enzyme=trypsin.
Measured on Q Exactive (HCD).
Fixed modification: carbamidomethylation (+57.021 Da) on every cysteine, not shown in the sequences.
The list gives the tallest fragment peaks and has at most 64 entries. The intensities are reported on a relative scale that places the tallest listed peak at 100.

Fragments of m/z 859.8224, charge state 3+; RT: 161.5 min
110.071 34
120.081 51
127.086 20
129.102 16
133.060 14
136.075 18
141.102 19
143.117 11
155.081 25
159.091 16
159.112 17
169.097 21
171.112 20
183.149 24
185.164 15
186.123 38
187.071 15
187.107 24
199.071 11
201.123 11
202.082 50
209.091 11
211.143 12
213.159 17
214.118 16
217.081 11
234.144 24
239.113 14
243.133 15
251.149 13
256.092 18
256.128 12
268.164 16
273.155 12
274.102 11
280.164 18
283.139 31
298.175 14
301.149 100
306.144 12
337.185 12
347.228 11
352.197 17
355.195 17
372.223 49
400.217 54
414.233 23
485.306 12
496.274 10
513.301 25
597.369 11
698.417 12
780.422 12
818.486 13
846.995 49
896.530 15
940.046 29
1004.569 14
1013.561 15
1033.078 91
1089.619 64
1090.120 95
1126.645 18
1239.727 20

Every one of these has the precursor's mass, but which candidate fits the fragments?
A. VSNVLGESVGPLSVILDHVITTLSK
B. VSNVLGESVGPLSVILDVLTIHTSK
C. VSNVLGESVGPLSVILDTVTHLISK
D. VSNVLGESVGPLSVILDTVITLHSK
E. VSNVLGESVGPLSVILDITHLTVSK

It is C, VSNVLGESVGPLSVILDTVTHLISK. The counts of b and y ions that match are 16 for A, 15 for B, 18 for C, 16 for D and 15 for E.

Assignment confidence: 0.99
Assigned peaks:
234.144,y2+
347.228,y3+
597.369,y5+
698.417,y6+
1013.561,y9+
1126.645,y10+
1239.727,y11+
818.486,y15++
846.995,y16++
896.530,y17++
940.046,y18++
1004.569,y19++
1033.078,y20++
1089.619,y21++
187.107,b2+
301.149,b3+
400.217,b4+
513.301,b5+
129.102,y1-H2O+
169.097,b2-H2O+
283.139,b3-H2O+
496.274,b5-NH3+
159.112,a2+
273.155,a3+
372.223,a4+
485.306,a5+
127.086,int(GP-CO)
143.117,int(LG-CO)
155.081,int(GP)
171.112,int(LG)
183.149,int(PL-CO)
185.164,int(VL-CO)
186.123,int(NV-CO)
187.071,int(GE)
199.071,int(ES-H2O)
201.123,int(LS)
202.082,int(SN)
211.143,int(PL)
213.159,int(VL)
214.118,int(NV)
217.081,int(ES)
239.113,int(TH)
251.149,int(HL)
256.092,int(GES-H2O)
268.164,int(GPL)
274.102,int(GES)
280.164,int(PLS-H2O)
298.175,int(PLS)
352.197,int(THL)
355.195,int(GPLS)
414.233,int(SNVL)
110.071,imm H
1090.120,y21++ M+1